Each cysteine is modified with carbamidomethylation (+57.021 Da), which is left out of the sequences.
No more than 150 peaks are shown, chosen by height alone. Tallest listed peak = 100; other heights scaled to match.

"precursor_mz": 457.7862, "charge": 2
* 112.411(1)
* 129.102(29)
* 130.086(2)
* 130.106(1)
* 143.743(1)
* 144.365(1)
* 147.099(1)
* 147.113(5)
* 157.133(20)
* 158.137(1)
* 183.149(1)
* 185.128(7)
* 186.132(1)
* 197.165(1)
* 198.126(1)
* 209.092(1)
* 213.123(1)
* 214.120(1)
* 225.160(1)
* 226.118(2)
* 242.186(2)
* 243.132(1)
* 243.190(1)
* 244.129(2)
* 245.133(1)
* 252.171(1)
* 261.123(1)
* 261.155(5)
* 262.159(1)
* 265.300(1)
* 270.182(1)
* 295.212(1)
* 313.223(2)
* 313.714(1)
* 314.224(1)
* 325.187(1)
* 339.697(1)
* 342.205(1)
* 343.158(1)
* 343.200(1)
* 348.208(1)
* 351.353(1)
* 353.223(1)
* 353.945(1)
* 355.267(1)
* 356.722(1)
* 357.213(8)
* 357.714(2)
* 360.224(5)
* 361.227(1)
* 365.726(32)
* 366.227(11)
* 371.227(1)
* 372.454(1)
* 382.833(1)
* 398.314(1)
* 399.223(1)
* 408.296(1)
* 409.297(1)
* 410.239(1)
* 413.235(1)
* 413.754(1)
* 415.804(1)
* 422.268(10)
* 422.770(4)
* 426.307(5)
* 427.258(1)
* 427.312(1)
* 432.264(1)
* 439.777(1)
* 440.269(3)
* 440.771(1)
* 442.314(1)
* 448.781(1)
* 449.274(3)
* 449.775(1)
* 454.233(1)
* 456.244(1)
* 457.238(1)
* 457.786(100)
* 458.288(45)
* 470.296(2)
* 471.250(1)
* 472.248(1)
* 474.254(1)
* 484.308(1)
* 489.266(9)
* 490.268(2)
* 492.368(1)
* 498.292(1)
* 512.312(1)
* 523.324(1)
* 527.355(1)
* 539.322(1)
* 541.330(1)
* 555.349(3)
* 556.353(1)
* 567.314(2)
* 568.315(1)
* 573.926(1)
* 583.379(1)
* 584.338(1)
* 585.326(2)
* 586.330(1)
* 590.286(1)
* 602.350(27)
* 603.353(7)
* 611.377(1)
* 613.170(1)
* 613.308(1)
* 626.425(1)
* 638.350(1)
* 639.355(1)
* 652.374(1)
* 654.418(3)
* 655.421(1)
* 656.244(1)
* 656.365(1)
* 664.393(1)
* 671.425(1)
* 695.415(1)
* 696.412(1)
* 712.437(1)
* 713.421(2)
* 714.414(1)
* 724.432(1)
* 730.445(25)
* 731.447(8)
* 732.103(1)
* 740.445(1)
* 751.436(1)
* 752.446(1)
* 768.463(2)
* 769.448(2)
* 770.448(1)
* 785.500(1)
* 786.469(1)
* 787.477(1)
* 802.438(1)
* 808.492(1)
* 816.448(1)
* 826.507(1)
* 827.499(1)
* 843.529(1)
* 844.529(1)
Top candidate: ALKIEVNK
Confidence in the match: confident, 99%
Molecular formula: C41H75N11O12
Calculated mass: 913.5597 Da
Error: -2.0 ppm
Cleavages seen: 7 of 7
Precursor neutral mass: 913.558 Da
Fragment annotation:
  129.102 y1-H2O
  130.086 y1-NH3
  130.106 y1-H2O iso1
  147.113 y1
  157.133 a2
  158.137 a2 iso1
  185.128 b2
  186.132 b2 iso1
  214.120 internal-VN
  242.186 internal-LK
  243.132 internal-IE
  243.190 internal-LK iso1
  244.129 y2-NH3
  245.133 y2-NH3 iso1
  261.155 y2
  262.159 y2 iso1
  295.212 b3-H2O
  313.223 b3
  314.224 b3 iso1
  342.205 internal-IEV
  343.158 internal-EVN
  343.200 y3-NH3
  355.267 internal-LKI
  356.722 y6-H2O^2
  357.213 y6-NH3^2
  357.714 y6-NH3^2 iso1
  360.224 y3
  361.227 y3 iso1
  365.726 y6^2
  366.227 y6^2 iso1
  371.227 internal-KIE
  398.314 a4
  408.296 b4-H2O
  409.297 b4-H2O iso1
  413.754 y7-NH3^2
  422.268 y7^2
  422.770 y7^2 iso1
  426.307 b4
  427.312 b4 iso1
  448.781 parent-H2O^2
  449.274 parent-NH3^2
  449.775 parent-NH3^2 iso1
  456.244 internal-IEVN
  457.786 parent^2
  458.288 parent^2 iso1
  470.296 internal-KIEV
  489.266 y4
  490.268 y4 iso1
  527.355 a5
  555.349 b5
  556.353 b5 iso1
  584.338 y5-H2O
  585.326 y5-NH3
  586.330 y5-NH3 iso1
  602.350 y5
  603.353 y5 iso1
  626.425 a6
  654.418 b6
  655.421 b6 iso1
  712.437 y6-H2O
  713.421 y6-NH3
  730.445 y6
  731.447 y6 iso1
  751.436 b7-NH3
  752.446 b7-NH3 iso1
  768.463 b7
  826.507 y7-NH3
  843.529 y7
  844.529 y7 iso1

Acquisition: The sample: run type: standard. Fragmentation = HCD. The peptides are synthetic standards.